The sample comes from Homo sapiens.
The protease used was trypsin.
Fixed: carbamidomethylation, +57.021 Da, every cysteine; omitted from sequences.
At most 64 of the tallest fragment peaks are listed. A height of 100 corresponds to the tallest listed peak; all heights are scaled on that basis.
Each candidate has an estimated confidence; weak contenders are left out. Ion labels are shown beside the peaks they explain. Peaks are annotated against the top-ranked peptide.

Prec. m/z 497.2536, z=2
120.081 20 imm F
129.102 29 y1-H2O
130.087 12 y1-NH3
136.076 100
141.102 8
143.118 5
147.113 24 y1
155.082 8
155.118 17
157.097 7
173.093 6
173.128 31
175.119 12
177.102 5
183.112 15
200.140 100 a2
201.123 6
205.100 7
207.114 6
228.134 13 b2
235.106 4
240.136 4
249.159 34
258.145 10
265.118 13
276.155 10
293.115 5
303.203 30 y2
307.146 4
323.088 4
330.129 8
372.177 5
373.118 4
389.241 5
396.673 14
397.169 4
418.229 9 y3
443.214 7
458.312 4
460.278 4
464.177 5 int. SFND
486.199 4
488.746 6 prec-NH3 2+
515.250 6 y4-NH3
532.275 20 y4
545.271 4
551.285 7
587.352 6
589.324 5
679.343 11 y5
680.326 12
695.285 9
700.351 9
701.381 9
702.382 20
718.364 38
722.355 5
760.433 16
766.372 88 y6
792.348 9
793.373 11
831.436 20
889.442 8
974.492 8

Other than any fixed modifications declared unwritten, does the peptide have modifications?
Yes. Present: formylation on K7.

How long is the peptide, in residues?
The peptide has 8 residues.

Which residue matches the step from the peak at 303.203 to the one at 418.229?
Taking the difference yields 115.026, in agreement with aspartate (D), residue mass 115.027.

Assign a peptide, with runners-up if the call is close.
NISFNDK[Formyl]K (confidence 0.90)

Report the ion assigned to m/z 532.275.
The signal at m/z 532.275 is annotated y4: the last 4 residues (NDKK), charge 1+.

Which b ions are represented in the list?
b2.